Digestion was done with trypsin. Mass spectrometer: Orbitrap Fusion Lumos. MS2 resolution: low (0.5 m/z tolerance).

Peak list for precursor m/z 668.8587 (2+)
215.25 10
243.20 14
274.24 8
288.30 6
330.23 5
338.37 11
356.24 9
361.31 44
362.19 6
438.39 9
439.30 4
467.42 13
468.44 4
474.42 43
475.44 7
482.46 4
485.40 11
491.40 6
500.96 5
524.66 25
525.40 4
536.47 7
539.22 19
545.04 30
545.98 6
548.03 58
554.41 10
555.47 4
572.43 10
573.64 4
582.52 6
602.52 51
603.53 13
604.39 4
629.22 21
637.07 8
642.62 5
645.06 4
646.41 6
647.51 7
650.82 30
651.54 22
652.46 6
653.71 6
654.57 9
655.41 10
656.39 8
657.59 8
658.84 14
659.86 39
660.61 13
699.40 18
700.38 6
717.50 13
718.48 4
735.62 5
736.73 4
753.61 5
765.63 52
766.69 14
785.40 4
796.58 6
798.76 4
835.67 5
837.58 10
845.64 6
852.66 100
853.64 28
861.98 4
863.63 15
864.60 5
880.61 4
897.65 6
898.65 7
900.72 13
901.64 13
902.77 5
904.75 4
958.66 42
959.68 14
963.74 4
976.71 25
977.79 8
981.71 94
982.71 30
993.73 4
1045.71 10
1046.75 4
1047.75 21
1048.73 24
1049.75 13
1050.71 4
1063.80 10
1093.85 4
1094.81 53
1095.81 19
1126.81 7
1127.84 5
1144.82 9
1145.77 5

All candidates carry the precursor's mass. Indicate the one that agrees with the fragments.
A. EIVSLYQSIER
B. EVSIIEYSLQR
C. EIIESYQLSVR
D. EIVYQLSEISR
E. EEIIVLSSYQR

The answer is EIIESYQLSVR, option C.

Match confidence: firm
Identified fragments:
ion	m/z
y2	274.24
y3	361.31
y4	474.42
y5	602.52
y6	765.63
y7	852.66
y8	981.71
y8²⁺	491.40
y9	1094.81
y9²⁺	548.03
b2	243.20
b4	485.40
b5	572.43
b6	735.62
b7	863.63
b8	976.71
b9	1063.80
y8-H2O	963.74
b3-H2O	338.37
b4-H2O	467.42
b5-H2O	554.41
b6-H2O	717.50
b7-H2O	845.64
b8-H2O	958.66
b9-H2O	1045.71
b10-H2O	1144.82
a2	215.25
p-H2O²⁺	659.86
y3 isotope	362.19
y4 isotope	475.44
b5-H2O isotope	555.47
y5 isotope	603.53
b6-H2O isotope	718.48
y6 isotope	766.69
y7 isotope	853.64
b7 isotope	864.60
b8 isotope	977.79
y8 isotope	982.71
y9 isotope	1095.81